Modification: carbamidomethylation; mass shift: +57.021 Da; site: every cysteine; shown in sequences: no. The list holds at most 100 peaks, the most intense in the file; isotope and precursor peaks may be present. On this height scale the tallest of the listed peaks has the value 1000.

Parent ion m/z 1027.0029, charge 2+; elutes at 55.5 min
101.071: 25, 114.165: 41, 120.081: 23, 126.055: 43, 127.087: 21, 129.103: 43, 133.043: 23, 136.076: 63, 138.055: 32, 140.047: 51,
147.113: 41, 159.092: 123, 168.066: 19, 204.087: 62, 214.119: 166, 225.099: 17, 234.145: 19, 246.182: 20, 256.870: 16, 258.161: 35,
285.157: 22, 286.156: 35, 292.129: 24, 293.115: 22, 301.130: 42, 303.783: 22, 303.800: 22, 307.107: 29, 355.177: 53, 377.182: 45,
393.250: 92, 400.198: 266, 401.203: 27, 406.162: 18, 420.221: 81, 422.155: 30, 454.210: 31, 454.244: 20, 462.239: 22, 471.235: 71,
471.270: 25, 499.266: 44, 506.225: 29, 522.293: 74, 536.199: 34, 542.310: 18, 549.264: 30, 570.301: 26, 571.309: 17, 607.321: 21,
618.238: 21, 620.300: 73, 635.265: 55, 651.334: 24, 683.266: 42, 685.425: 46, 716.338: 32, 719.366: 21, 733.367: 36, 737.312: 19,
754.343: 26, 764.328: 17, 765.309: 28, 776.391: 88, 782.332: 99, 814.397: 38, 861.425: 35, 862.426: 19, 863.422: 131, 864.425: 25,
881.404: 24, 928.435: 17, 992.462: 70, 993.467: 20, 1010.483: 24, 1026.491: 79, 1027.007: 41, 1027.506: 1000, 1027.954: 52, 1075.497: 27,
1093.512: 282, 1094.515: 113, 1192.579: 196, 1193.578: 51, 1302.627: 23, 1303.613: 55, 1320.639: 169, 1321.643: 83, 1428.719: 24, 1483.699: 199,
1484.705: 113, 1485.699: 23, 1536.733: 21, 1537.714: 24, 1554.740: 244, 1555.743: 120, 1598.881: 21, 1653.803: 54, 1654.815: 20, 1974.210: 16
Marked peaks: 420.221 = y4, 549.264 = y5, 620.300 = y6, 719.366 = y7, 776.391 = y8, 863.422 = y9, 992.462 = y10, 1093.512 = y11, 1192.579 = y12, 1320.639 = y13, 1483.699 = y14, 1554.740 = y15, 1653.803 = y16, 214.119 = b2, 400.198 = b3, 499.266 = b4, 570.301 = b5, 733.367 = b6, 861.425 = b7, 1075.497 = y11-H2O, 1302.627 = y13-H2O, 1303.613 = y13-NH3, 1536.733 = y15-H2O, 1537.714 = y15-NH3, 716.338 = b6-NH3, 471.270 = a4, 542.310 = a5, 1027.007 = precursor++, 258.161 = int(WV-CO), 286.156 = int(WV), 292.129 = int(YQ), 301.130 = int(NW), 471.235 = int(NWVA), 101.071 = immonium Q, 136.076 = immonium Y, 159.092 = immonium W, 401.203 = b3 isotope, 571.309 = b5 isotope, 862.426 = b7 isotope, 864.425 = y9 isotope, 993.467 = y10 isotope, 1094.515 = y11 isotope, 1193.578 = y12 isotope, 1321.643 = y13 isotope, 1484.705 = y14 isotope, 1485.699 = y14 2nd isotope, 1555.743 = y15 isotope, 1654.815 = y16 isotope
Best hit: VNWVAYQVTESGVAEGSTR
Match probability: 99%
Mods: none
Elemental formula: C89H137N25O31
Calculated mass: 2051.9912 Da
Precursor error: +0.0 ppm
Intensity explained: 56%
Backbone bonds with an ion: 14 of 18
Protein: Uncharacterized protein LOC116293127 (LOC116293127, A0A6P8HN24)
Measured neutral mass: 2051.991 Da
Order not shown by the fragments: V1-N2, G16-R19

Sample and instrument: Sampled organism(s): Actinia fragacea. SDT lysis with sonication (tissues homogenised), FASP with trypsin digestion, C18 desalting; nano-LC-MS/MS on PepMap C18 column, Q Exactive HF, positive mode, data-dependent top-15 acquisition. Experimental condition: extract: SDT buffer protein extract, trypsin digest. Protease used: trypsin. Instrument: Q Exactive HF; fragmentation: HCD.